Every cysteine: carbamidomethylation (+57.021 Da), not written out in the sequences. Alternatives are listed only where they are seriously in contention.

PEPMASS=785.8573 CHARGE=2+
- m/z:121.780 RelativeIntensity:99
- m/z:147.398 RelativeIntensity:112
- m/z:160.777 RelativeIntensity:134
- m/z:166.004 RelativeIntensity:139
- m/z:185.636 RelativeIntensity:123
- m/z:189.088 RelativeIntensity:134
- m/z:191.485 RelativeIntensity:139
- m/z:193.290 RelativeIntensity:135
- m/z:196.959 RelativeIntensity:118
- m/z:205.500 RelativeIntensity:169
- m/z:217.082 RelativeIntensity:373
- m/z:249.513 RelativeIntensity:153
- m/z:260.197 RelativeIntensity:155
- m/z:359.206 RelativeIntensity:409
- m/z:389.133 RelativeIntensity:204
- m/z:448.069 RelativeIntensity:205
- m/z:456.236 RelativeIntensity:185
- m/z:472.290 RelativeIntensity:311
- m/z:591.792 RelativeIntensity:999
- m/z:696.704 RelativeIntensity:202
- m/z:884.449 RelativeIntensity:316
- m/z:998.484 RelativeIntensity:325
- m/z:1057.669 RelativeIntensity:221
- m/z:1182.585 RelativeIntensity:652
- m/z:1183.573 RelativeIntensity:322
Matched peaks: 189.088 a(2); 217.082 b(2); 359.206 y(3); 389.133 b(4); 472.290 y(4); 591.792 y(11)++; 884.449 y(8); 998.484 y(9); 1182.585 y(11)
Rank 1: SEGDPSNGPEELPSR
Confidence: strong
Elemental formula: C63H99N19O28
Species: Mus musculus
Neutral mass: 1569.700 Da

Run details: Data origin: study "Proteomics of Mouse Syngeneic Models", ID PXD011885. The sample is from Mus musculus. Sample conditions: strain: EL4; tumor type: T cell lymphoma; extract: membrane-enriched fraction. Proteins were cut into peptides with trypsin. Instrument: Q Exactive; fragmentation: HCD.